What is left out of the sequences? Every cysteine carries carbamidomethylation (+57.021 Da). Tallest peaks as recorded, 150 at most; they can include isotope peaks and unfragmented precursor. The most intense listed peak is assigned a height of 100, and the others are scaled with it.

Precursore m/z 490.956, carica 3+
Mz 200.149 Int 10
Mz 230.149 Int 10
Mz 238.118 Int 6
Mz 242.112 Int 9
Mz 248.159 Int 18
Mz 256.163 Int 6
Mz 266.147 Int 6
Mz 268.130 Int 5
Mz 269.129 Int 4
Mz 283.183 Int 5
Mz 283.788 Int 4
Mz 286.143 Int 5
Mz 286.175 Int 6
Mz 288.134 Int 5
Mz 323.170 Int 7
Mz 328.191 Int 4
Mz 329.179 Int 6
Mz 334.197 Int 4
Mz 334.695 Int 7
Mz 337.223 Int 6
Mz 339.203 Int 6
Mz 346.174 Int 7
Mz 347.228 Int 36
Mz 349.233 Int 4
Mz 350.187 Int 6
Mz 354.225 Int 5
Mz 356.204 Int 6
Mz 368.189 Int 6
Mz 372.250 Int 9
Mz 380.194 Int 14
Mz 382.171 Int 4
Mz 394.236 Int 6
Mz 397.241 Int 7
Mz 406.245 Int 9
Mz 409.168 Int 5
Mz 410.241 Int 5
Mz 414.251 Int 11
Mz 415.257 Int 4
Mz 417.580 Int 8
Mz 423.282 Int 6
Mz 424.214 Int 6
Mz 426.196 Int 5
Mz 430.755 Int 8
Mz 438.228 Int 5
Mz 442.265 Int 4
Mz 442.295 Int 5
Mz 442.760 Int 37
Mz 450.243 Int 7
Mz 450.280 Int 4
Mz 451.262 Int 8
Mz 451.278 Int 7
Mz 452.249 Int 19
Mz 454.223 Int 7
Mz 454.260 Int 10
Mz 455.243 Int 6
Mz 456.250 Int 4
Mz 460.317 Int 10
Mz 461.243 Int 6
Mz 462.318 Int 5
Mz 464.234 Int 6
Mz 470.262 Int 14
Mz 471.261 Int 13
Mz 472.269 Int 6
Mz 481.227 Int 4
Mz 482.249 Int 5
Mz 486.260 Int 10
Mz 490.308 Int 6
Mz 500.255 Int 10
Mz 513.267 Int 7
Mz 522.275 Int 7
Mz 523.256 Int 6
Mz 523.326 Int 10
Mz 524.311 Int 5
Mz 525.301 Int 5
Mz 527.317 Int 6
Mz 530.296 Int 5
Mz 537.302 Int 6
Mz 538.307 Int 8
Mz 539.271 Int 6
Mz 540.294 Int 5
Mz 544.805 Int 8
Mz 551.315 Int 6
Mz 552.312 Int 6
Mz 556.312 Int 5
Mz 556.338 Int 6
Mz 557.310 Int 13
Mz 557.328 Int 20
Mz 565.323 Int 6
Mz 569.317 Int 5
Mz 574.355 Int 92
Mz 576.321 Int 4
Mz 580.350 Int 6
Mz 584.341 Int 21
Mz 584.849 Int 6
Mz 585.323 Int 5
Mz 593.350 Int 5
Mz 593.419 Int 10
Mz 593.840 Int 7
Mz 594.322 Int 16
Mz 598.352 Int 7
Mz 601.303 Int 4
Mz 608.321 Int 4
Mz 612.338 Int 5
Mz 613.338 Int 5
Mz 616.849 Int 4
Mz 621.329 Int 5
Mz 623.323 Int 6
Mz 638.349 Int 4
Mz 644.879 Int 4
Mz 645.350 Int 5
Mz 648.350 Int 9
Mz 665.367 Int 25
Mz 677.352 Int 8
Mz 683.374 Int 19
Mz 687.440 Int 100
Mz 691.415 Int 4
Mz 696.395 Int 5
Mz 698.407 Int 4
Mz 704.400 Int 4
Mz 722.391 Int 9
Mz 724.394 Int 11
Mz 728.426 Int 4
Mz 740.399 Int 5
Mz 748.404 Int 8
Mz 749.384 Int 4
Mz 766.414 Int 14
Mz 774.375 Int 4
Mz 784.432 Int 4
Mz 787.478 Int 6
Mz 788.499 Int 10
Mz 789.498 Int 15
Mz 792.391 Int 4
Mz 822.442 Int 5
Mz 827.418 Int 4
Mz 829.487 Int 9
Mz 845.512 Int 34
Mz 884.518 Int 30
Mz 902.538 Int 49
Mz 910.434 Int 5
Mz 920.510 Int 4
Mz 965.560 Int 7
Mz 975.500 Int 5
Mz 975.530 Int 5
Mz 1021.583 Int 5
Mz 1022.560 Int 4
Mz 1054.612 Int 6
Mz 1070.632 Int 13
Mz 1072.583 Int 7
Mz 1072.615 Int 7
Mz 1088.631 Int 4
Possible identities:
- LATPSVGGTINIVTK (confidence 0.99)
Modified residues: none; Elemental formula: C65H115N17O21; Explained intensity: 45%; Bonds covered: 11 of 14; Measured neutral mass: 1469.846 Da; Order not shown by the fragments: L1-T3, T14-K15
Explained peaks: 230.15 -> y2-H2O | 248.16 -> y2 | 286.18 -> b3 | 347.23 -> y3 | 414.25 -> y8-H2O++ | 442.27 -> a5 | 442.30 -> y4-H2O | 442.76 -> y9-H2O++ | 452.25 -> b5-H2O | 460.32 -> y4 | 470.26 -> b5 | 551.32 -> b6-H2O | 556.34 -> y5-H2O | 557.33 -> y5-NH3 | 574.36 -> y5 | 584.34 -> y12-H2O++ | 593.35 -> y12++ | 665.37 -> b8-H2O | 683.37 -> b8 | 687.44 -> y6 | 766.41 -> b9-H2O | 784.43 -> b9 | 788.50 -> y7 | 845.51 -> y8 | 884.52 -> y9-H2O | 902.54 -> y9 | 1070.63 -> y11-H2O | 1088.63 -> y11

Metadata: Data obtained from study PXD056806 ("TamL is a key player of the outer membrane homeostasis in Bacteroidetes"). Source species: Flavobacterium johnsoniae. The sample: medium: CYE medium. Proteolysis: trypsin. Mass spectrometer used: timsTOF Pro.